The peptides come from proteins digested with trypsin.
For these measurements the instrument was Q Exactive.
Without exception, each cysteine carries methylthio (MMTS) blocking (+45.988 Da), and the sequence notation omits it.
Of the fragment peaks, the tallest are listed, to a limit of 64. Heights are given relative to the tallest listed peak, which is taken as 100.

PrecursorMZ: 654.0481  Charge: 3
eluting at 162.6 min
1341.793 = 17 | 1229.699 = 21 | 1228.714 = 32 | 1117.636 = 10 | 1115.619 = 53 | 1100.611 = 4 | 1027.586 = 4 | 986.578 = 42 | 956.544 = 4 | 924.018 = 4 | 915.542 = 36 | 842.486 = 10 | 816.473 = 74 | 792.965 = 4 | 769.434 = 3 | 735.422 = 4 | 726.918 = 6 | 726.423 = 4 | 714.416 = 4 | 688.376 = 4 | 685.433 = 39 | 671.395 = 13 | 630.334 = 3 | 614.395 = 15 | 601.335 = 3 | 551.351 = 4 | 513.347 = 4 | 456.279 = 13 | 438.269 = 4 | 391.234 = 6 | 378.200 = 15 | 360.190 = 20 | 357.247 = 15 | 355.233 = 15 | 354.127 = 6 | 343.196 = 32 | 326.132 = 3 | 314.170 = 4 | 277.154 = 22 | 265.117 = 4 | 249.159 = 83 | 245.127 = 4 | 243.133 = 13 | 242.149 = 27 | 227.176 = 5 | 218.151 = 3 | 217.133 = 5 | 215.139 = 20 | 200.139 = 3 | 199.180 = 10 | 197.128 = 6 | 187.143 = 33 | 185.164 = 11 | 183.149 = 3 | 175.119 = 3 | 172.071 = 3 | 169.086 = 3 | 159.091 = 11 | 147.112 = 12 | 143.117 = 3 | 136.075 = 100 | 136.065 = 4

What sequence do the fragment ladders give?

The precursor's neutral mass is 1959.122 Da, given m/z 654.0481 and charge 3+.

Starting from water plus a proton (19.018), the y series reads from the C-terminus:
y1 147.112: +128.094 = K
y3 357.247: +210.135 = a gap consistent with L/I + P
y4 513.347: +156.100 = R
y5 614.395: +101.048 = T
y6 685.433: +71.038 = A
y7 816.473: +131.040 = M
y8 915.542: +99.069 = V
y9 986.578: +71.036 = A
y10 1115.619: +129.041 = E
y11 1228.714: +113.095 = L/I
y12 1341.793: +113.079 = L/I
From the last y ion up to MH+: 618.34 = a gap (residues unknown)

b-ion series, N-terminus onward, starting at 1.007 (a proton):
b2 277.154: +276.147 = a gap consistent with L/I + Y
b3 378.200: +101.046 = T

From b 378.200, y 1341.793 and the neutral mass: 241.14 = a gap consistent with L/I + Q

These steps get as far as <gap 276.147>T<gap 241.14>LLEAVMATR<gap 210.135>K, leaving the gaps open. Any L could be I.

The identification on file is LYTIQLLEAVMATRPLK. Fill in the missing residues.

- LY: calculated 276.147, observed 276.147
- IQ: calculated 241.143, observed 241.14
- PL: calculated 210.137, observed 210.135
Peptide mass: 1959.123 Da (calculated).

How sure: firm, 99%
Labelled peaks: 136.08 is Imm-Y | 147.11 is y1+ | 187.14 is TI-CO internal | 197.13 is TI-H2O internal | 199.18 is LL-CO internal | 215.14 is TI internal | 227.18 is LL internal | 242.15 is IQ internal | 243.13 is LE internal | 249.16 is a2+ | 265.12 is YT internal | 277.15 is b2+ | 314.17 is LEA internal | 343.20 is TIQ internal | 355.23 is IQL internal | 357.25 is y3+ | 360.19 is b3-H2O+ | 378.20 is b3+ | 456.28 is TIQL internal | 513.35 is y4+ | 601.34 is b5-H2O+ | 614.40 is y5+ | 671.40 is y12++ | 685.43 is y6+ | 714.42 is b6-H2O+ | 726.42 is y13-H2O++ | 726.92 is y13-NH3++ | 735.42 is y13++ | 816.47 is y7+ | 842.49 is y15++ | 915.54 is y8+ | 924.02 is y16++ | 956.54 is b8-H2O+ | 986.58 is y9+ | 1027.59 is b9-H2O+ | 1115.62 is y10+ | 1228.71 is y11+ | 1341.79 is y12+